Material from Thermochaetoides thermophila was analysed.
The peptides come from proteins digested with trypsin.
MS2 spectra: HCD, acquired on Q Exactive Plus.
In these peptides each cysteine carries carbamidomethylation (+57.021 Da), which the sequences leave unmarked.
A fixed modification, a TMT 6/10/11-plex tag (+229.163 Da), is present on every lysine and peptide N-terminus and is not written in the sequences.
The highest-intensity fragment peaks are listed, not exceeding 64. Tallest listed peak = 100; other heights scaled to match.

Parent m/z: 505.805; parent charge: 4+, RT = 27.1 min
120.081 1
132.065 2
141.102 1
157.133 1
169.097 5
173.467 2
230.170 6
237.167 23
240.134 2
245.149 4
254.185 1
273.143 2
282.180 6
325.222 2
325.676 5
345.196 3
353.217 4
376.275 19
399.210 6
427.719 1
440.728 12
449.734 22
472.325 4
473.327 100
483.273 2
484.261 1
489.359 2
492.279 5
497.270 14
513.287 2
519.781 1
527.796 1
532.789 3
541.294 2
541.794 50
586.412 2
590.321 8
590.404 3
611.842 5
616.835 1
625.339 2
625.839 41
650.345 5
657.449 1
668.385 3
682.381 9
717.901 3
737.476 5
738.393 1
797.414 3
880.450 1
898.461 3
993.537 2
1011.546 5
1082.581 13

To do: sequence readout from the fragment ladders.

The precursor, m/z 505.805 with charge state 4+, has neutral mass 2019.191 Da.

y ladder (C-terminus first), start = water + proton (19.018):
y1 376.275: +357.257 = K(+229.16)
y2 473.327: +97.052 = P
y3 586.412: +113.085 = L/I
y4 657.449: +71.037 = A
Delta (MH+ - last y): 1362.75 = an unassigned stretch

Reading the b ions from the N-terminus, with a proton (1.007) as the start:
b1 345.196: +344.189 = D with the terminal +229.16
b3 513.287: +168.091 = tentatively A + P, order unknown
b4 650.345: +137.058 = H
b5 797.414: +147.069 = F
b6 898.461: +101.047 = T
b7 1011.546: +113.085 = L/I
b8 1082.581: +71.035 = A

From b 1082.581, y 657.449 and the neutral mass: 281.18 = an unassigned stretch

What the steps support is D<gap 168.091>HFTLA<gap 281.18>ALPK; they leave the rest open. Each L may be isoleucine.

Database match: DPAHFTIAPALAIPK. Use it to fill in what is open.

PA weighs 168.090, for the gap of 168.091.
PAL weighs 281.174, for the gap of 281.18.
Its calculated mass is 2019.192 Da, and the precursor gives 2019.191.

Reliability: 0.99
Explained peaks:
120.081 Imm-F
141.102 internal PA-CO
169.097 internal PA
230.170 cleaved tag
237.167 y2^2
240.134 internal APA
282.180 internal IAP
325.676 b4^2
345.196 b1
353.217 internal IAPA
376.275 y1
399.210 b5^2
440.728 b6-H2O^2
449.734 b6^2
473.327 y2
497.270 b7-H2O^2
513.287 b3
532.789 b8-H2O^2
541.794 b8^2
586.412 y3
590.321 b9^2
616.835 b10-H2O^2
625.839 b10^2
650.345 b4
657.449 y4
682.381 b11^2
717.901 b12^2
797.414 b5
880.450 b6-H2O
898.461 b6
993.537 b7-H2O
1011.546 b7
1082.581 b8